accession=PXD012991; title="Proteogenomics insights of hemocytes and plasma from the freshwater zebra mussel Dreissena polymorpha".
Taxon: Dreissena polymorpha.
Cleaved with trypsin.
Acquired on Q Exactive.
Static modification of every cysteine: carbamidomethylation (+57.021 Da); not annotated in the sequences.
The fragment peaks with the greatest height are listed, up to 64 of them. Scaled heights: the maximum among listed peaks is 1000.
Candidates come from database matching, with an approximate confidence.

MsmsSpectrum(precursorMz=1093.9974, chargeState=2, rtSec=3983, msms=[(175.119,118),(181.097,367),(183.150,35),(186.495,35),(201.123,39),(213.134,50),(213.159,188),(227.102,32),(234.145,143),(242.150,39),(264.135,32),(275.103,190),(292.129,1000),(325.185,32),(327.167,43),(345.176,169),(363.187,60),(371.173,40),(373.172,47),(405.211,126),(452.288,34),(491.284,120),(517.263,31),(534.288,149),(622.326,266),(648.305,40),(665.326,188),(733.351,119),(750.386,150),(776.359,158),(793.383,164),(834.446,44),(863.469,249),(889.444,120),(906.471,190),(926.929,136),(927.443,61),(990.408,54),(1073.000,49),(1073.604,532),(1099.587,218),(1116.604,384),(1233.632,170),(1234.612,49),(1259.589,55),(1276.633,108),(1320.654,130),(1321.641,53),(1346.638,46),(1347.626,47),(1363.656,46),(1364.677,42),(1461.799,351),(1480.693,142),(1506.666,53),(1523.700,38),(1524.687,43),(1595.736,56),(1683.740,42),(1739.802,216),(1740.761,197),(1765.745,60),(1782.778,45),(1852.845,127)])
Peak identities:
ion	m/z
y2	234.145
y3	363.187
y4	534.288
y5	665.326
y6	793.383
y7	906.471
y9	1116.604
y10	1276.633
y11	1363.656
y12	1523.700
y15	1782.778
b2	292.129
b3	405.211
y3-18	345.176
y4-17	517.263
y5-17	648.305
y6-17	776.359
y7-17	889.444
y9-17	1099.587
y11-17	1346.638
y12-17	1506.666
y15-17	1765.745
b2-17	275.103
a2	264.135
int QL	242.150
int CPI	371.173
int LGSD	373.172
int PILQ	452.288
Likeliest peptide: YQLGSDCSCPILQMK(carb)ESK
Probability: 0.90
Could also be: none in contention
Modified residues: carbamylation on K15
Chemical formula: C90H147N25O32S3
Theoretical neutral mass: 2185.9806 Da
Explained intensity: 47%
Bond coverage: 12 of 17
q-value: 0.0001
Protein: Alpha-2-macroglobulin (DPMN_107739, A0A9D4K7I7)
Location: 1697-1714
Organism: Dreissena polymorpha
Neutral mass: 2185.980 Da